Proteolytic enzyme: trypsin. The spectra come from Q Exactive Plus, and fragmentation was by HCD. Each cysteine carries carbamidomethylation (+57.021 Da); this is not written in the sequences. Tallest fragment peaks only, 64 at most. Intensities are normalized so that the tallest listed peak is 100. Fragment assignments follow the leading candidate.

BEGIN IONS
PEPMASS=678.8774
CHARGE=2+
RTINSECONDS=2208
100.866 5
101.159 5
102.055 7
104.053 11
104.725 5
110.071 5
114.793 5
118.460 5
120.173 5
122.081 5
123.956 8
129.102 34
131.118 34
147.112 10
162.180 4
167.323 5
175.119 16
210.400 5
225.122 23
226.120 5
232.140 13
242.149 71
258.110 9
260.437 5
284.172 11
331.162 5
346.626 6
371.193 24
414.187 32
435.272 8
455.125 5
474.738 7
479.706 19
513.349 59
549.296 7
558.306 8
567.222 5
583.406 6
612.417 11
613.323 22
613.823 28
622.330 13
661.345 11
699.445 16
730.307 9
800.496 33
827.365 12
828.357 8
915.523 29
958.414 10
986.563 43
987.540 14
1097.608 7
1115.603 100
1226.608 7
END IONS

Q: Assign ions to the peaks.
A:
147.11 y1
513.35 y4
612.42 y5
699.45 y6
800.50 y7
915.52 y8
986.56 y9
1115.60 y10
558.31 y10++
622.33 y11++
242.15 b2
371.19 b3
129.10 y1-H2O
549.30 y10-H2O++
613.32 y11-H2O++
613.82 y11-NH3++
225.12 b2-NH3
258.11 int. QE
102.06 immonium E

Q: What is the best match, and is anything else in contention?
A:
#1 IQEADTSVPLRK (very high, 99%)